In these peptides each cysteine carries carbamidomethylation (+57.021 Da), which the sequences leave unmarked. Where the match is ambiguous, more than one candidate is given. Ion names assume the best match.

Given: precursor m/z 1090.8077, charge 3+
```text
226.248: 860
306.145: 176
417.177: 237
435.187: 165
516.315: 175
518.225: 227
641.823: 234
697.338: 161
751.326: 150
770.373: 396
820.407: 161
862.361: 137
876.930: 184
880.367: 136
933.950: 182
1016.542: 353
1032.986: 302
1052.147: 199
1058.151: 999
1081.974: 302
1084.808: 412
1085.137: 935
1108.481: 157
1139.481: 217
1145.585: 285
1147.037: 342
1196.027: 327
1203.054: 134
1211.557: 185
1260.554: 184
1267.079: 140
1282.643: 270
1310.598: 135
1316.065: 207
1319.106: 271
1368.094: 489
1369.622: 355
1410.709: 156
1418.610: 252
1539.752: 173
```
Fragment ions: 516.315: y4 | 1016.542: y9 | 1145.585: y10 | 1282.643: y11 | 641.823: y11++ | 1410.709: y12 | 1539.752: y13 | 770.373: y13++ | 876.930: y15++ | 933.950: y16++ | 1081.974: y18++ | 1139.481: y19++ | 1196.027: y20++ | 1260.554: y21++ | 1368.094: y23++ | 1418.610: y24++ | 306.145: b3 | 435.187: b4 | 751.326: b7 | 880.367: b8 | 1108.481: b10 | 697.338: y12-NH3++ | 1032.986: y18-H3PO4++ | 1147.037: y20-H3PO4++ | 1211.557: y21-H3PO4++ | 1316.065: y22-NH3++ | 1319.106: y23-H3PO4++ | 1369.622: y24-H3PO4++ | 417.177: b4-H2O | 518.225: b5-H2O | 862.361: b8-H2O | 1058.151: p-H3PO4+++ | 1084.808: p-H2O+++ | 1085.137: p-NH3+++
Sequences that fit: {"FGTETSQELDS[Phospho]ENNVEQHEGSQEVEVIR": "99%"}
Formula: C131H205N38O58P
Calculated monoisotopic mass: 3269.3998 Da
Backbone bonds with an ion: 15 of 27
Observed mass: 3269.401 Da
Residues whose order the peaks leave open: F1-T3, S6-Q7, S11-E12, N14-V15, G20-V24, E25-R28

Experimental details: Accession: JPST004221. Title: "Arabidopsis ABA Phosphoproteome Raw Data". Source organism: Arabidopsis thaliana. Experimental condition: strain: Col-0; genotype: wild type; material: root; treatment: abscisic acid (ABA); dose: 50 µM; time: 0 min; extract: phosphopeptide enrichment (HAMMOC). The enzyme used for digestion was trypsin. The spectra come from Q Exactive, and fragmentation was by HCD.